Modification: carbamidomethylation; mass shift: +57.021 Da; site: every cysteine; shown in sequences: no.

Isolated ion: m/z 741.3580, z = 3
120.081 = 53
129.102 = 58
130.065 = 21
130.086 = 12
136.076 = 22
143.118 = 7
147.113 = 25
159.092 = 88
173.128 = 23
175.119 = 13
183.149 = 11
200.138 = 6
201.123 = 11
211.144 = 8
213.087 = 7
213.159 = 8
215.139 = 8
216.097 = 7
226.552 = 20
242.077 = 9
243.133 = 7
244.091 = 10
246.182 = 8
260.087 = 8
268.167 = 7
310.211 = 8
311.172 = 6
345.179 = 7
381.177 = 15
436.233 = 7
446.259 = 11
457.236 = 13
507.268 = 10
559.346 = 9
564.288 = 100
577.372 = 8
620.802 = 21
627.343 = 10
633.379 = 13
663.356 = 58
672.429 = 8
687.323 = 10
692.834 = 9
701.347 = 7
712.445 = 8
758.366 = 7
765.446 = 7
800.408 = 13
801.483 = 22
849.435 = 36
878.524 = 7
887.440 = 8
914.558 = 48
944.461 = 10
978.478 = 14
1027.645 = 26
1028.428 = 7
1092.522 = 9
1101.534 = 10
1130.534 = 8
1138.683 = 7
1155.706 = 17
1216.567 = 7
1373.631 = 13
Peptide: DSGIAKEVSGWNEWVGAFNR
Assignment confidence: 99%
Formula: C99H144N28O31
Monoisotopic mass: 2221.0552 Da
Explained intensity: 46%
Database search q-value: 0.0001
Neutral mass: 2221.052 Da
Fragment ions: 120.08 imm F; 159.09 imm W; 175.12 y1; 200.14 internal AK; 216.10 internal NE-CO; 242.08 b3-H2O; 244.09 internal NE; 260.09 b3; 436.23 y3; 507.27 y4; 564.29 y5; 663.36 y6; 687.32 b13^2; 701.35 b7; 800.41 b8; 849.44 y7; 887.44 b9; 944.46 b10; 978.48 y8; 1092.52 y9; 1130.53 b11; 1373.63 b13

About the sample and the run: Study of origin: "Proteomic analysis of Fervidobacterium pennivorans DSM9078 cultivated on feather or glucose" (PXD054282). Sample species: Fervidobacterium pennivorans DSM 9078. The proteins were cleaved with trypsin. Spectra from Orbitrap Exploris 480.